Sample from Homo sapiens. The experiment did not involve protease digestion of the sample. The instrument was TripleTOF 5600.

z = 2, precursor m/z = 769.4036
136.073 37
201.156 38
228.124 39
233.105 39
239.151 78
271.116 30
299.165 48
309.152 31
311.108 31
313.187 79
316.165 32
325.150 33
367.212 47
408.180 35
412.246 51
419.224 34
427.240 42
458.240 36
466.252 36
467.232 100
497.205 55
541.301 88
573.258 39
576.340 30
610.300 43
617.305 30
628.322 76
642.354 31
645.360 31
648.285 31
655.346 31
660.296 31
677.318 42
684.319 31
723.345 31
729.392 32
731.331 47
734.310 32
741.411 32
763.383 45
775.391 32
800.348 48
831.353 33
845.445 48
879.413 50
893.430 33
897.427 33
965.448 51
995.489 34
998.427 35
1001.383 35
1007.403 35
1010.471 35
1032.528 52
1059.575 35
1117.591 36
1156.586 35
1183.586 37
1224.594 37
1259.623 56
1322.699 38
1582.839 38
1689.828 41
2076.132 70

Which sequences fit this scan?
LAQVESFQELNFL
Confidence: near certain, 99%

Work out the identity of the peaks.
763.383	y6
313.187	b3 +LAQ
412.246	b4 +V
541.301	b5 +E
628.322	b6 +S
775.391	b7 +F
1032.528	b9 +QE
1259.623	b11 +LN
617.305	y5-H2O
893.430	y7-NH3
610.300	b6-H2O
299.165	AQV internal

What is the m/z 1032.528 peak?
m/z 1032.528 is b9: the first 9 residues (LAQVESFQE), charge 1+.

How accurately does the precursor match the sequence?
Referenced to the computed m/z of 769.3985, the error is +6.7 ppm.

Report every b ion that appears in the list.
b3, b4, b5, b6, b7, b9 and b11.